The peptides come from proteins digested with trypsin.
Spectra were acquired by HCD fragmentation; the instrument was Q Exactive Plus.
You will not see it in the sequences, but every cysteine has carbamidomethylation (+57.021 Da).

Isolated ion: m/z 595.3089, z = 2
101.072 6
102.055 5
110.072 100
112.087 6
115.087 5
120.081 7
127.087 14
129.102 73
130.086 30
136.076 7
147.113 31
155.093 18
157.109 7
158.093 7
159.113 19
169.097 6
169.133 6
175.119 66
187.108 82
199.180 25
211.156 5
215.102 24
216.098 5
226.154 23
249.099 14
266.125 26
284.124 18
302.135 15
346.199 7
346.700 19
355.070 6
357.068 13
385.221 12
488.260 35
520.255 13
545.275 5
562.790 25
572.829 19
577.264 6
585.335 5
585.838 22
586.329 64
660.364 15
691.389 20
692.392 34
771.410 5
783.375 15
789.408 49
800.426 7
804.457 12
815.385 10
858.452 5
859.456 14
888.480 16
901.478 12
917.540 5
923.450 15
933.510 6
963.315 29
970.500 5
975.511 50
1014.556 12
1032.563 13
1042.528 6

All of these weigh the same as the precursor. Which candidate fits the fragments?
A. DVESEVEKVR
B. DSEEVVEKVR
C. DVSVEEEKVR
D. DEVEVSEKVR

Which one? C, DVSVEEEKVR. Looking at matched b and y ions, we get 4 for A, 1 for B, 8 for C and 1 for D.

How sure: 99%
What each peak is: 187.108 a2; 175.119 y1; 975.511 y8; 789.408 y6; 488.260 y8²⁺; 215.102 b2; 284.124 b3-H2O; 888.480 y7; 660.364 y5; 302.135 b3; 158.093 y1-NH3; 157.109 y1-H2O; 112.087 imm. R-NH3; 102.055 imm. E